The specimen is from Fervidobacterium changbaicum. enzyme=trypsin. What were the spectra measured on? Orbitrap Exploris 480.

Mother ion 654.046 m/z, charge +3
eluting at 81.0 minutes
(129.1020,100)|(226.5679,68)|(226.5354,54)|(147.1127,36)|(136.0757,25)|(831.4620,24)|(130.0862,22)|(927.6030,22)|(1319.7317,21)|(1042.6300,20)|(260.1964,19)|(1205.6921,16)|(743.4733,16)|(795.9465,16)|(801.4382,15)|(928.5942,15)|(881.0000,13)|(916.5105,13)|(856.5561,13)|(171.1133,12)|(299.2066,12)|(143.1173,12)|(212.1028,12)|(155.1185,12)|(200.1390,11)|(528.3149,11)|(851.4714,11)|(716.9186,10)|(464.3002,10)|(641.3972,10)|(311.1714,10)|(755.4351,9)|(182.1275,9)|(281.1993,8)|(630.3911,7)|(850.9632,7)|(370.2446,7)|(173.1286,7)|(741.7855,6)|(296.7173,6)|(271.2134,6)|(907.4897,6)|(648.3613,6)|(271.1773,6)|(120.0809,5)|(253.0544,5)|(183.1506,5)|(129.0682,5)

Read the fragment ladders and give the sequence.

Taking the precursor at m/z 654.046 with its charge of 3+, we get a neutral mass of 1959.116 Da.

The y ions, taken from the C-terminus, build up from water plus a proton (19.018):
y1 147.1127: +128.0949 = K
y2 260.1964: +113.0837 = L/I
y ion 630.3911: +370.1947 = an open gap
y ion 743.4733: +113.0822 = L/I
y ion 856.5561: +113.0828 = L/I
y ion 927.6030: +71.0469 = A
y ion 1042.6300: +115.0270 = D
y ion 1205.6921: +163.0621 = Y
y ion 1319.7317: +114.0396 = N
Spacing between the final y ion and MH+: 640.39 = an open gap

b ladder (N-terminus first), start = proton (1.007):
b2 200.1390: +199.1317 = a gap, perhaps A + K
b3 299.2066: +99.0676 = V
b4 370.2446: +71.0380 = A
b6 528.3149: +158.0703 = a gap, perhaps A + S, or G + T
b7 641.3972: +113.0823 = L/I
b8 755.4351: +114.0379 = N

What the steps support is [199.1317 Da]VA[158.0703 Da]LNYDALL[370.1947 Da]LK; they leave the rest open. Each L may be isoleucine.

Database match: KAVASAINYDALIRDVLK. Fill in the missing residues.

199.1317 = KA (calculated 199.132)
158.0703 = SA (calculated 158.069)
370.1947 = RDV (calculated 370.196)
The whole peptide comes to 1959.115 Da, against 1959.116 measured.

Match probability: 99%
Assigned peaks:
129.1020,y1-H2O+
147.1127,y1+
136.0757,imm(Y)
831.4620,y15++
130.0862,y1-NH3+
927.6030,y8+
1319.7317,y11+
1042.6300,y9+
260.1964,y2+
1205.6921,y10+
743.4733,y6+
795.9465,y14++
801.4382,b15++
881.0000,y16++
916.5105,y17++
856.5561,y7+
171.1133,internal AV
299.2066,b3+
143.1173,internal AV-CO
200.1390,b2+
528.3149,b6+
851.4714,b16++ isotope
716.9186,y12++
464.3002,y8++
641.3972,b7+
755.4351,b8+
182.1275,b2-H2O+
281.1993,b3-H2O+
630.3911,y5+
850.9632,b16++
370.2446,b4+
271.2134,a3+
648.3613,p-NH3+++